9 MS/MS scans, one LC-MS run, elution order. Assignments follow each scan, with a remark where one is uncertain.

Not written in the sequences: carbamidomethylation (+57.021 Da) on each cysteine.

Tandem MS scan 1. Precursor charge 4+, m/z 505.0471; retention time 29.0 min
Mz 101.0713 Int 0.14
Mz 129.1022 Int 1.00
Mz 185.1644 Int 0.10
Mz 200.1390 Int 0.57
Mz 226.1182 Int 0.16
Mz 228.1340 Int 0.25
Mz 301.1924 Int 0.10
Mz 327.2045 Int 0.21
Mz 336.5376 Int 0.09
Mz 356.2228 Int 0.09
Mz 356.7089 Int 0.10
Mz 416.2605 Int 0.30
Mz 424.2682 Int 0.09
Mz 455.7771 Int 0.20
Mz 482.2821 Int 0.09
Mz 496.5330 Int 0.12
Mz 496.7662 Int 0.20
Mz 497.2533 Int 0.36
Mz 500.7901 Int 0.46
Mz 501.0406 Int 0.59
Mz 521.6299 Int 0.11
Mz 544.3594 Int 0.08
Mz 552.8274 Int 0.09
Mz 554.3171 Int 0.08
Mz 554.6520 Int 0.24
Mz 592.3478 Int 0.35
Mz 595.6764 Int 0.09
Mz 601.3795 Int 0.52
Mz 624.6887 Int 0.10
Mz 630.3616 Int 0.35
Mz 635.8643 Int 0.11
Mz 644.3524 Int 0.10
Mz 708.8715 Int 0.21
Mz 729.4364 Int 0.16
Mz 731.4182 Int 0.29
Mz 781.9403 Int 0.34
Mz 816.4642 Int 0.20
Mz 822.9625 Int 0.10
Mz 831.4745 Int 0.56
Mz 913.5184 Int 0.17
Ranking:
  KNIVTPRTPPPSQGKGR(me)GL (85%)
Modified residues: methylation on R17; Organism: Homo sapiens
Peaks accounted for: 416.26 y4, 544.36 y5, 601.38 y6, 301.19 y6^2, 729.44 y7, 816.46 y8, 913.52 y9, 554.32 y11^2, 731.42 y14^2, 781.94 y15^2, 521.63 y15^3, 831.47 y16^2, 554.65 y16^3, 592.35 y17^3, 630.36 y18^3, 327.20 b6^2, 455.78 b8^2, 336.54 b9^3, 552.83 b10^2, 356.71 y7-17^2, 822.96 y16-17^2, 226.12 b2-17, 635.86 b12-18^2, 500.79 p-17^4, 200.14 int(NI-28), 228.13 int(NI), 101.07 imm. Q, 501.04 p-17^4 isotope

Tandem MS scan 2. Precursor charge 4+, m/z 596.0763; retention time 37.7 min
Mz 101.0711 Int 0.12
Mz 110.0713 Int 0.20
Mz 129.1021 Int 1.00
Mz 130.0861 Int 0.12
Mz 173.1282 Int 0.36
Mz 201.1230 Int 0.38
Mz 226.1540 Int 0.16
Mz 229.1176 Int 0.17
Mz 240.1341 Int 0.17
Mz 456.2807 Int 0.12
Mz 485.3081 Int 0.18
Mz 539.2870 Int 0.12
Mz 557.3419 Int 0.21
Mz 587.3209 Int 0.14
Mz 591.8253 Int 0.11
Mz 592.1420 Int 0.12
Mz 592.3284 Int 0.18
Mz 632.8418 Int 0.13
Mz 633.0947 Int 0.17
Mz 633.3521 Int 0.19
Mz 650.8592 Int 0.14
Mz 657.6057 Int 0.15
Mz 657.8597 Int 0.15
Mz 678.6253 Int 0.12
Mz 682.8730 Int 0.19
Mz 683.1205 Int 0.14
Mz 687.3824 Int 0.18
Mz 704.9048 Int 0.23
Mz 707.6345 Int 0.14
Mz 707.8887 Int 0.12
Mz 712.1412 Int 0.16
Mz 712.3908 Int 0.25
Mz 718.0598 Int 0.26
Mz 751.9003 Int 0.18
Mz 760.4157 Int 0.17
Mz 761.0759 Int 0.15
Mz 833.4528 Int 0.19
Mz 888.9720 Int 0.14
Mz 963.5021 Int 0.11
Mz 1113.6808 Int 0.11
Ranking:
  VEKVMQEQGTHPKFQKPKQL as its M+1 isotope (90%)
Modified residues: none; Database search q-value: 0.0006; Organism: Homo sapiens
Peaks accounted for: 485.31 y4, 1113.68 y9, 557.34 y9^2, 704.90 y12^2, 833.45 y14^2, 718.06 y18^3, 761.08 y19^3, 229.12 b2, 456.28 b4, 587.32 b5, 760.42 y13-17^2, 888.97 y15-17^2, 201.12 a2, 101.07 imm. Q, 110.07 imm. H

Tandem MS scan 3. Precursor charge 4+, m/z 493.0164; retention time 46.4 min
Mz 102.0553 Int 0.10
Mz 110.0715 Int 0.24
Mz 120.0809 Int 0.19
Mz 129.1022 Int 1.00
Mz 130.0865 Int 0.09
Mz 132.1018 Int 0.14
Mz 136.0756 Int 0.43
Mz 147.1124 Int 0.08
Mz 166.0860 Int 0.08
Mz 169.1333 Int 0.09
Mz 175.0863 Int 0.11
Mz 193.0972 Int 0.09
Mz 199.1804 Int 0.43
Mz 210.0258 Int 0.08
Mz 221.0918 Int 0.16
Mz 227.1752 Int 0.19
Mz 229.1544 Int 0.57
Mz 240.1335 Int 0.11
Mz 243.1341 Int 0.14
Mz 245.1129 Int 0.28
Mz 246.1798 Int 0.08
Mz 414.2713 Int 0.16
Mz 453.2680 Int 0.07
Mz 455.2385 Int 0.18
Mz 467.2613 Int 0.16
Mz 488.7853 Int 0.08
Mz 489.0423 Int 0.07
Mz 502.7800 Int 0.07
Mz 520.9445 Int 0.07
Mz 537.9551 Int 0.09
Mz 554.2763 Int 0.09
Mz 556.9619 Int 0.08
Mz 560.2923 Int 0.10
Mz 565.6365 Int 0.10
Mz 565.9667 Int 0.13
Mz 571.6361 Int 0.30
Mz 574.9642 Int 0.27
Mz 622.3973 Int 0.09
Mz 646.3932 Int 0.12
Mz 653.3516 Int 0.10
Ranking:
  LLEKGASPHATAKN(deam)GYTPL (70%)
  LLEKGASPHATAKNGYTPL as its M+1 isotope (5%)
The extra dalton could be deamidation or an isotope peak.
Peaks accounted for, assuming the first: 132.10 y1, 229.15 y2, 227.18 b2, 467.26 b9^2, 502.78 b10^2, 199.18 a2, 102.06 imm. E, 110.07 imm. H, 136.08 imm. Y

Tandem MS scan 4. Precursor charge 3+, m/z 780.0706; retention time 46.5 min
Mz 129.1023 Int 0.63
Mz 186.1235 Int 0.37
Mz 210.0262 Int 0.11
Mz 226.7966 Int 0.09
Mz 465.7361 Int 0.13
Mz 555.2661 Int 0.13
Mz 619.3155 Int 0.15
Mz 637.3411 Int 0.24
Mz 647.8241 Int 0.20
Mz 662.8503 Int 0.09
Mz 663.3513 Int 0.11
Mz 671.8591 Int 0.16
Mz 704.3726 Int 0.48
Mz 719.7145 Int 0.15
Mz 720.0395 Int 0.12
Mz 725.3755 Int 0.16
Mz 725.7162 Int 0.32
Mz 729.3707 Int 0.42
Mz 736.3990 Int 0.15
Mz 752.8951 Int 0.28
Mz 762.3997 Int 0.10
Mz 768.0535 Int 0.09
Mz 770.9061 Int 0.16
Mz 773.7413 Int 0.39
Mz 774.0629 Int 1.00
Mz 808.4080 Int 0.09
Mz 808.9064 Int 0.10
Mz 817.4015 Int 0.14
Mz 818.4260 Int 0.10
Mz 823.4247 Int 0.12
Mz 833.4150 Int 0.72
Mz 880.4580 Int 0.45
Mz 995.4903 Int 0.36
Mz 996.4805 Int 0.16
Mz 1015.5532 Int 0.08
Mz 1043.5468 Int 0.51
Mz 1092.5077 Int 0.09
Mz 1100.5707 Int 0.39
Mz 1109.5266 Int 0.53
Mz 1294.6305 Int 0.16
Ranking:
  IGVRYDEPLGKNDGSVNGKRY as its M+1 isotope (99%)
Modified residues: none; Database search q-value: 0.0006; Organism: Homo sapiens
Peaks accounted for: 637.34 y5, 736.40 y6, 880.46 y8, 995.49 y9, 1109.53 y10, 555.27 y10^2, 619.32 y11^2, 1294.63 y12, 647.82 y12^2, 752.90 y14^2, 704.37 b6, 833.42 b7, 465.74 b8^2, 1043.55 b9, 1100.57 b10, 671.86 b12^2, 729.37 b13^2, 1092.51 y10-17, 808.41 y15-18^2, 808.91 y15-17^2, 662.85 b12-18^2, 663.35 b12-17^2, 1015.55 a9, 773.74 p-18^3, 774.06 p-17^3, 186.12 int(GK)

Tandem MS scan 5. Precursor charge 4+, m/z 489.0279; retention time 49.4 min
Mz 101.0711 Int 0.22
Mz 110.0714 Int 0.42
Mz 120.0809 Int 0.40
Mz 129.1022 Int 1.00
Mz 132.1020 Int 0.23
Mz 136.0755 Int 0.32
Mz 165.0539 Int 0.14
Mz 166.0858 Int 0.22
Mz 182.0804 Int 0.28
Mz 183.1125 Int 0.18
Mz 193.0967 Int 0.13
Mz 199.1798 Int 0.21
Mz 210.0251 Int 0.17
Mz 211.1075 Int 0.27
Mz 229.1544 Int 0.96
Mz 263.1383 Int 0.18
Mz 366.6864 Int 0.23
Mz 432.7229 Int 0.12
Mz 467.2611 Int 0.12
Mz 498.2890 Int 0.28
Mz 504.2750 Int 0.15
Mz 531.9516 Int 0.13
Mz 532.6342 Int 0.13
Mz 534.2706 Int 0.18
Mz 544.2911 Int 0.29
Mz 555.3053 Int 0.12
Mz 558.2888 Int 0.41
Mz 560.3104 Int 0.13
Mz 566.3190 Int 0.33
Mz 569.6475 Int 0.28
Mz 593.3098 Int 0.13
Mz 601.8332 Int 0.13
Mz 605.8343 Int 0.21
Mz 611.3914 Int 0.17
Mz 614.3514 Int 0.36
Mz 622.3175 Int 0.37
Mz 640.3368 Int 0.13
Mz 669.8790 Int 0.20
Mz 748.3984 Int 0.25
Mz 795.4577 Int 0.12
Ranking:
  LLQRRAAADSAGKN(deam)GLTPL (80%)
Peaks accounted for: 132.10 y1, 229.15 y2, 498.29 b9^2, 605.83 b12^2, 669.88 b13^2, 504.28 b15^3, 199.18 a2, 101.07 imm. Q

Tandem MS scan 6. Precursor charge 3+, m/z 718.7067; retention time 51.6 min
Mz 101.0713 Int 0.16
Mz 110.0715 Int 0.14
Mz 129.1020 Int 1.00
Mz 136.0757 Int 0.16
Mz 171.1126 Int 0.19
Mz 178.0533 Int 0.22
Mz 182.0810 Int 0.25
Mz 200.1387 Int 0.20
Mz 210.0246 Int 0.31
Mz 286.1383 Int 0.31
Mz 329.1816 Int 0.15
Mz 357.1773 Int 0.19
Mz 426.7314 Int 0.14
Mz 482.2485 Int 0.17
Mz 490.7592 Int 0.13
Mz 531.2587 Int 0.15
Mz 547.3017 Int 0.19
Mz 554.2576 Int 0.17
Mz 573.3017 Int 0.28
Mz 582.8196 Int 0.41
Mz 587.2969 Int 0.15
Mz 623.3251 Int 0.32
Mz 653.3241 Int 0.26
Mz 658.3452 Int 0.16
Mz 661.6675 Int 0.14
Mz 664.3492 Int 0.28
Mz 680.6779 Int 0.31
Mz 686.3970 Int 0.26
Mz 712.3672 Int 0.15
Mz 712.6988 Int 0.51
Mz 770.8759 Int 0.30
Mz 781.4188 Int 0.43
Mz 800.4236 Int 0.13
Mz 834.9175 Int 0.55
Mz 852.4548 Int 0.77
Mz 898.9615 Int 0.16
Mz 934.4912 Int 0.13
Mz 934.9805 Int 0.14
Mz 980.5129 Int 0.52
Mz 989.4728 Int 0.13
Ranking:
  LGDAKKTCDALQAKVRESY as its M+1 isotope (99%)
Modified residues: only the fixed ones; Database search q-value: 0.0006; Organism: Homo sapiens
Peaks accounted for: 182.08 y1, 554.26 y4, 653.32 y5, 781.42 y6, 852.45 y7, 426.73 y7^2, 980.51 y8, 490.76 y8^2, 547.30 y9^2, 582.82 y10^2, 770.88 y13^2, 834.92 y14^2, 898.96 y15^2, 934.49 y16^2, 623.33 y16^3, 661.67 y17^3, 680.68 y18^3, 171.11 b2, 286.14 b3, 357.18 b4, 989.47 b9, 587.30 b11^2, 800.42 b15^2, 482.25 y8-17^2, 329.18 a4, 712.37 p-18^3, 712.70 p-17^3, 200.14 int(AK), 101.07 imm. Q, 136.08 imm. Y

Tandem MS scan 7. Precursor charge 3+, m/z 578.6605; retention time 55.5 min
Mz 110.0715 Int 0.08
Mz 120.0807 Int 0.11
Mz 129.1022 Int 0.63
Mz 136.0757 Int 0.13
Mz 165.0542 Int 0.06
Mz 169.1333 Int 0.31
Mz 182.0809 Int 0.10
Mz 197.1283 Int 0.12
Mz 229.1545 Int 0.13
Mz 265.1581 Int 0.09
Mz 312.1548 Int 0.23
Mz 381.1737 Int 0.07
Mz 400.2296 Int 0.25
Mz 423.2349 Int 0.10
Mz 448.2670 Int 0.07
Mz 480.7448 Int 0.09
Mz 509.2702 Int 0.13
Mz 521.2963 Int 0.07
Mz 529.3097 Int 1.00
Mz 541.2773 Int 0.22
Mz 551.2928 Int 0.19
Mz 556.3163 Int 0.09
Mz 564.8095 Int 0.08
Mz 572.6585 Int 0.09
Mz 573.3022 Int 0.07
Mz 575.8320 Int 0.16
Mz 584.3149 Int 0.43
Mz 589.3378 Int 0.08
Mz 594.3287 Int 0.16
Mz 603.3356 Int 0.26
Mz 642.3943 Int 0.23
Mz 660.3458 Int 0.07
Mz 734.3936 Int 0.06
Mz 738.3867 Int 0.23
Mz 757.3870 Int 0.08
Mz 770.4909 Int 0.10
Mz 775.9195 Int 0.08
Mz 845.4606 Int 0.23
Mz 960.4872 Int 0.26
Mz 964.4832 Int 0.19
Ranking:
  ERQGLPGPEKLPGSLR (90%)
Modified residues: none; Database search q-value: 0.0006; Organism: Homo sapiens
Peaks accounted for: 529.31 y5, 265.16 y5^2, 642.39 y6, 770.49 y7, 575.83 y11^2, 584.31 b5, 738.39 b7, 964.48 b9, 603.34 b11^2, 594.33 b11-18^2, 556.32 a5, 572.66 p-18^3, 381.17 int(PGPE), 509.27 int(PGPEK)

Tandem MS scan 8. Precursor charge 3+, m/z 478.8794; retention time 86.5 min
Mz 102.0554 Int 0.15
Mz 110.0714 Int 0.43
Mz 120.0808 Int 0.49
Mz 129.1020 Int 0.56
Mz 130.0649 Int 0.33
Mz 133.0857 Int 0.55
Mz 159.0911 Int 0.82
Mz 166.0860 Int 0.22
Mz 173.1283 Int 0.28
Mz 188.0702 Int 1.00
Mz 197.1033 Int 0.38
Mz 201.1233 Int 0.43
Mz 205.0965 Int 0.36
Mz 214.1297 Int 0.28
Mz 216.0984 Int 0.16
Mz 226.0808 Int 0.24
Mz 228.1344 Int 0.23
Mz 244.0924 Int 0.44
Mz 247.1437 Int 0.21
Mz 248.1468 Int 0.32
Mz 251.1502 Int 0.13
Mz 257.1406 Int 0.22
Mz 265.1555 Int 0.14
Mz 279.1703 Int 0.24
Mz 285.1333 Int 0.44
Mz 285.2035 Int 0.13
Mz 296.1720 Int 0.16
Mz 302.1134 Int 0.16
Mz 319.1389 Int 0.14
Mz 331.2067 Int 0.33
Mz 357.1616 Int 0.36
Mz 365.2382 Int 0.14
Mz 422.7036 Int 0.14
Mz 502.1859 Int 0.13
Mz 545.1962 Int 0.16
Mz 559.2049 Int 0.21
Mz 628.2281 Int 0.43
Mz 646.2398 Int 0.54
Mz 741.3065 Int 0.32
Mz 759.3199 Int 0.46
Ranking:
  HFCGGSLINENW as its M+1 isotope (98%)
Modified residues: only the fixed ones; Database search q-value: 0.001; Organism: Bos taurus
Peaks accounted for: 205.10 y1, 319.14 y2, 285.13 b2, 502.19 b4, 559.20 b5, 646.24 b6, 759.32 b7, 302.11 y2-17, 545.20 y4-17, 628.23 b6-18, 741.31 b7-18, 257.14 a2, 173.13 int(SL-28), 201.12 int(SL), 216.10 int(NE-28), 226.08 int(NE-18), 228.13 int(IN), 244.09 int(NE), 102.06 imm. E, 110.07 imm. H, 120.08 imm. F, 159.09 imm. W

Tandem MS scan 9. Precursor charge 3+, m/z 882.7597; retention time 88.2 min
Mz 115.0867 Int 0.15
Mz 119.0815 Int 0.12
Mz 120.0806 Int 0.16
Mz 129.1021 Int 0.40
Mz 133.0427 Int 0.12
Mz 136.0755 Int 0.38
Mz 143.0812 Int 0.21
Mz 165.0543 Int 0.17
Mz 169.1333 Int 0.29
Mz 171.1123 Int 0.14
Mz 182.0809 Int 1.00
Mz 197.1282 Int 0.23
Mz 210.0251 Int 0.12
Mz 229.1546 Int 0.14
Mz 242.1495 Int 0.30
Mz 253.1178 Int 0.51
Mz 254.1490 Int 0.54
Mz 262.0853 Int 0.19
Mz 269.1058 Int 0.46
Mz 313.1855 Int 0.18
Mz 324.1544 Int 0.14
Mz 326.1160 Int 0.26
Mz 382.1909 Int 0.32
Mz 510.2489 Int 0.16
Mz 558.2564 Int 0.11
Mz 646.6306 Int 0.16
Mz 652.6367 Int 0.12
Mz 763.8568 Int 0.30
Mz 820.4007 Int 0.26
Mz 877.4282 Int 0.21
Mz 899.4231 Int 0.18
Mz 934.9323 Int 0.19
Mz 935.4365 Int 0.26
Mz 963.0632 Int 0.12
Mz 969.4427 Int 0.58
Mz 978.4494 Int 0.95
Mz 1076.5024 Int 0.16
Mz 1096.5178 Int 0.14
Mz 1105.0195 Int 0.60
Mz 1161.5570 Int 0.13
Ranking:
  MHIQCTKPDTVGSALNDSPVGLAAY as its M+1 isotope (99%)
Modified residues: only the fixed ones; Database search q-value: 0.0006; Organism: Homo sapiens
Peaks accounted for: 182.08 y1, 253.12 y2, 324.15 y3, 269.11 b2, 382.19 b3, 510.25 b4, 899.42 b7, 763.86 b14^2, 820.40 b15^2, 877.43 b16^2, 934.93 b17^2, 978.45 b18^2, 1076.50 b20^2, 1105.02 b21^2, 1161.56 b22^2, 969.44 b18-18^2, 115.09 int(AA-28), 143.08 int(AA), 169.13 int(PV-28), 171.11 int(GL), 197.13 int(PV), 242.15 int(IQ), 254.15 int(PVG), 262.09 int(CT), 313.19 int(GLAA), 133.04 imm. C(cam), 136.08 imm. Y, 935.44 b17^2 isotope

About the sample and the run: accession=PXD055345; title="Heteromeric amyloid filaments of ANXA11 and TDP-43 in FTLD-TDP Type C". The sample was obtained from Homo sapiens. The sample: material: prefrontal cortex, sarkosyl-insoluble filament extract; clinical group: FTLD-TDP type C; extract: sarkosyl-insoluble, chymotrypsin digest; fraction: 4. Peptides were produced with chymotrypsin as the protease. The instrument in this experiment was Q Exactive Plus; ions were fragmented by HCD.